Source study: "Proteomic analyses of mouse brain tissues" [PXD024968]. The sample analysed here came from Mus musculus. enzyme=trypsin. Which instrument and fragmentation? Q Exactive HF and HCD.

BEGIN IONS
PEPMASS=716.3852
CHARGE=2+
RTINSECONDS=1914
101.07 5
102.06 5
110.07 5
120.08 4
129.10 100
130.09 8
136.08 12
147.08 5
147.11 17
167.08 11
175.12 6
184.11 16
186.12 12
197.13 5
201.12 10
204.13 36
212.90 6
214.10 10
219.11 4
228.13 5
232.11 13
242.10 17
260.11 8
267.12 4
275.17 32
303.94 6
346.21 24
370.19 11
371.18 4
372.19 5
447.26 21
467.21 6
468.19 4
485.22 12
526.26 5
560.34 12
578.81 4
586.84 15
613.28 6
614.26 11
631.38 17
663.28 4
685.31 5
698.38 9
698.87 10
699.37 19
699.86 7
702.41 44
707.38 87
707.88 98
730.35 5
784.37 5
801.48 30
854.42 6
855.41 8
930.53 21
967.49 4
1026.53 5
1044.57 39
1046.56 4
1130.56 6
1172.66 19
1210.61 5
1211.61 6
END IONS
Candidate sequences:
1. QMKNEVAALTAAGK: secure
Chemical formula: C60H106N18O20S; Precursor error: +0.5 ppm; Cleavages seen: 12 of 13; Protein match: ATP synthase F(1) complex subunit gamma, mitochondrial (Atp5f1c, Q91VR2); Position in protein: 113-126; Species: Mus musculus; Neutral mass: 1430.756 Da; Stretches of unproven order: Q1-M2
Identified fragments:
a1	101.07
Imm-E	102.06
y1-H2O	129.10
y1-NH3	130.09
y1	147.11
y2-H2O	186.12
y2	204.13
a2	232.11
b2-H2O	242.10
b2	260.11
y3	275.17
y4	346.21
b3-H2O	370.19
internal-KNE	372.19
y5	447.26
b4-NH3	485.22
y6	560.34
y12²⁺	586.84
b5-H2O	613.28
b5-NH3	614.26
y7	631.38
y8	702.41
prec-H2O²⁺	707.38
prec-NH3²⁺	707.88
b6	730.35
b7-NH3	784.37
y9	801.48
b8-H2O	854.42
b8-NH3	855.41
y10	930.53
y11	1044.57
y12	1172.66
b12-NH3	1211.61